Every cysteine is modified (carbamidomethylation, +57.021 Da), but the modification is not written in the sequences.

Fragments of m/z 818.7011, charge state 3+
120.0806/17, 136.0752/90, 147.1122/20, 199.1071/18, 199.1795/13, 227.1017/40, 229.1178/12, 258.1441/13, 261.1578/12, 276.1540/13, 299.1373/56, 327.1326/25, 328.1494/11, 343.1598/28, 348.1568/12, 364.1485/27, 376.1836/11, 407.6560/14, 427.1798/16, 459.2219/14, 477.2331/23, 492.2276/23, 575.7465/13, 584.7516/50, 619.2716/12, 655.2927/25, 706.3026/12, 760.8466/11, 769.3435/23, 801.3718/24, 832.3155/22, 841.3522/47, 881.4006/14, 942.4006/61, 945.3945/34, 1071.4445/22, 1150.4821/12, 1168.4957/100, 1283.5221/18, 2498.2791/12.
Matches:
  YYAAESM(+15.99)LILDPETGEYSEEK | 99%
Error: -0.7 ppm; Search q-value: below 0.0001; Precursor neutral mass: 2453.081 Da
Peak identities: 147.1122 = y1; 276.1540 = y2; 492.2276 = y4; 655.2927 = y5; 328.1494 = y5(2+); 841.3522 = y7; 942.4006 = y8; 1071.4445 = y9; 1168.4957 = y10; 584.7516 = y10(2+); 1283.5221 = y11; 327.1326 = b2; 832.3155 = b7; 945.3945 = b8; 258.1441 = y2-H2O; 1150.4821 = y10-H2O; 575.7465 = y10-H2O(2+); 881.4006 = b8-CH4SO; 299.1373 = a2; 199.1071 = int. PE-CO; 227.1017 = int. PE; 229.1178 = int. LD; 348.1568 = int. SM(+15.99)L; 136.0752 = immonium Y

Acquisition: Conditions of this sample: organism: Arabidopsis thaliana; strain: Col-0; material: purified chloroplasts from rosette leaves; time: about 9 weeks after sowing; medium: potting mix, short day (10 h light); extract: PreOmics iST lysis, S-trap tryptic digest. The peptides result from digestion with trypsin. Fragmentation: HCD; instrument: Q Exactive HF.